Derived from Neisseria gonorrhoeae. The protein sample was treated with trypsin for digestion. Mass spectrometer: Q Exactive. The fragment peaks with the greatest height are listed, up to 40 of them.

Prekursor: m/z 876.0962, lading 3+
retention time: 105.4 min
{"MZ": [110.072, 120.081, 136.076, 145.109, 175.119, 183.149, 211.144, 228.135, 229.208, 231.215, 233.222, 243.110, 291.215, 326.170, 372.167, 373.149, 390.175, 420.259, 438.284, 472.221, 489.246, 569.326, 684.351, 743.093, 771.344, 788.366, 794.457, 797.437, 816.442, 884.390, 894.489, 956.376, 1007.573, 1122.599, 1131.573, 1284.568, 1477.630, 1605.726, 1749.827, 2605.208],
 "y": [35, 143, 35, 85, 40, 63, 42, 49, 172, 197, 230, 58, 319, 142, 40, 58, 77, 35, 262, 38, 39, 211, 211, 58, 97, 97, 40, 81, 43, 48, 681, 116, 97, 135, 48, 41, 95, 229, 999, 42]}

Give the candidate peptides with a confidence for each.
1. QNFVNQGMTDAANLDLPLDMFK[iTRAQ4plex] (prob. 99%)

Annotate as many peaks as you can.
291.22 y1, 438.28 y2, 569.33 y3, 684.35 y4, 797.44 y5, 894.49 y6, 1007.57 y7, 1122.60 y8, 243.11 b2, 390.18 b3, 489.25 b4, 788.37 b7, 372.17 b3-H2O, 373.15 b3-NH3, 472.22 b4-NH3, 771.34 b7-NH3, 183.15 int. LP-CO, 211.14 int. LP, 228.14 int. NL, 326.17 int. DLP, 120.08 imm F, 145.11 whole tag